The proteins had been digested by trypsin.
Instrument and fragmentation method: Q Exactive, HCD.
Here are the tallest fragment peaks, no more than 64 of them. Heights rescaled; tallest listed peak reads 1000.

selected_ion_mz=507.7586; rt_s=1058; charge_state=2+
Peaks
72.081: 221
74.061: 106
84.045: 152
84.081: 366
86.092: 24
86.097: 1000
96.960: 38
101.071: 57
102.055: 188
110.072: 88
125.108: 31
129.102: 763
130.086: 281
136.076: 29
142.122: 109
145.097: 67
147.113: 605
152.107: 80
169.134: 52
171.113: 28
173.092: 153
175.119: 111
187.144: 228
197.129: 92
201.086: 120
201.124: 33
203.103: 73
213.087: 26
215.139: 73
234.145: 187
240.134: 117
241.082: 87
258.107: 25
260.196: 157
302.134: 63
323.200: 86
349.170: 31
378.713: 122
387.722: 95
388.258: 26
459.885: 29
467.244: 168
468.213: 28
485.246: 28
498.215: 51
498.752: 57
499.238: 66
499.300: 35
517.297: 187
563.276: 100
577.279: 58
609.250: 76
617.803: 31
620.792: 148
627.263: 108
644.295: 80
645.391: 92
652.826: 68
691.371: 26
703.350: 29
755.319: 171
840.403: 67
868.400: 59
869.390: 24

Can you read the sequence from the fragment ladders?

Precursor (2+) at m/z 507.7586: neutral mass 1013.503 Da.

y series, reading in from the C-terminus, initial value water plus a proton (19.018):
y1 147.113: +128.095 = K
y2 260.196: +113.083 = L/I
y3 388.258: +128.062 = Q
y4 517.297: +129.039 = E
y5 645.391: +128.094 = K
Beyond the last y ion, up to the whole peptide (MH+): 369.12 = residues not identified by this step

With a proton (1.007) as the starting point, the b ladder from the N-terminus reads:
b? 241.082: +240.075 = residues not identified by this step
b? 498.215: +257.133 = perhaps A + W, or E + K, or R + T (order unknown)
b? 627.263: +129.048 = E
b? 755.319: +128.056 = Q
b? 868.400: +113.081 = L/I
Remainder from the last b ion to MH+ minus water: 128.10 = K

Across the two ladders, b 241.082 to the complement of y 645.391: 129.04 = E

Sequence with mass gaps: [240.075 Da]EKEQLK. L stands for leucine or isoleucine, which have the same mass.

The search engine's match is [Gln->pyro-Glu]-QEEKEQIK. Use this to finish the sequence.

240.075 = [Gln->pyro-Glu]-QE (calculated 240.075)
Calculated mass 1013.503 Da; observed 1013.503 Da.

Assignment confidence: 99%
Explained peaks:
147.113 y1
260.196 y2
388.258 y3
517.297 y4
645.391 y5
323.200 y5++
387.722 y6++
241.082 b2
498.215 b4
627.263 b5
755.319 b6
868.400 b7
129.102 y1-H2O
130.086 y1-NH3
378.713 y6-H2O++
609.250 b5-H2O
84.045 a1
213.087 a2
840.403 a7
498.752 precursor-H2O++
499.238 precursor-NH3++
258.107 int(EQ)
84.081 imm(K-NH3)
86.097 imm(L/I)
101.071 imm(Q)
102.055 imm(E)